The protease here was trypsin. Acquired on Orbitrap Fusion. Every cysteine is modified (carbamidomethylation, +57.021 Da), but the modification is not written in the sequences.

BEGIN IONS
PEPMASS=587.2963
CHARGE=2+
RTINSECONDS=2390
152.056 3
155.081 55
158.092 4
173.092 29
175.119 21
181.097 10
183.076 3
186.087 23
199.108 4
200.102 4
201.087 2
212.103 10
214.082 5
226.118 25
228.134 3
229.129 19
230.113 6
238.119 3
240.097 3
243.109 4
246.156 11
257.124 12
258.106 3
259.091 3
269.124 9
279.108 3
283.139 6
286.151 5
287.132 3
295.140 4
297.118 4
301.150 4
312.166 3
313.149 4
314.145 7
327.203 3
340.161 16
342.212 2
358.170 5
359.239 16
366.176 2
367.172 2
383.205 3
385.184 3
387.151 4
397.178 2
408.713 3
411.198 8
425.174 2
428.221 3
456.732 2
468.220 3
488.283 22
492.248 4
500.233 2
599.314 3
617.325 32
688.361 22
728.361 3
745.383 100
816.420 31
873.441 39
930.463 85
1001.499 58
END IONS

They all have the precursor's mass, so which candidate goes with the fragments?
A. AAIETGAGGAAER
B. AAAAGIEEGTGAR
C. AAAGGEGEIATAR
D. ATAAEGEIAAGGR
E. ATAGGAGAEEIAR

E, which is ATAGGAGAEEIAR.

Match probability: 99%
Fragment ions: 155.081 (b2-H2O), 158.092 (y1-NH3), 173.092 (b2), 175.119 (y1), 183.076 (AE-H2O internal), 186.087 (AGG internal), 200.102 (AGA internal), 201.087 (AE internal), 212.103 (TAG-H2O internal), 226.118 (b3-H2O), 229.129 (y2-NH3), 230.113 (TAG internal), 240.097 (GAE-H2O internal), 243.109 (GGAG internal), 246.156 (y2), 257.124 (AGGA internal), 258.106 (GAE internal), 259.091 (EE internal), 283.139 (b4-H2O), 287.132 (TAGG internal), 301.150 (b4), 340.161 (b5-H2O), 342.212 (y3-NH3), 358.170 (b5), 359.239 (y3), 387.151 (GAEE internal), 408.713 (y8++), 411.198 (b6-H2O), 428.221 (y9-H2O++), 456.732 (y10-H2O++), 468.220 (b7-H2O), 488.283 (y4), 492.248 (y11-H2O++), 599.314 (y5-H2O), 617.325 (y5), 688.361 (y6), 728.361 (y7-NH3), 745.383 (y7), 816.420 (y8), 873.441 (y9), 930.463 (y10), 1001.499 (y11)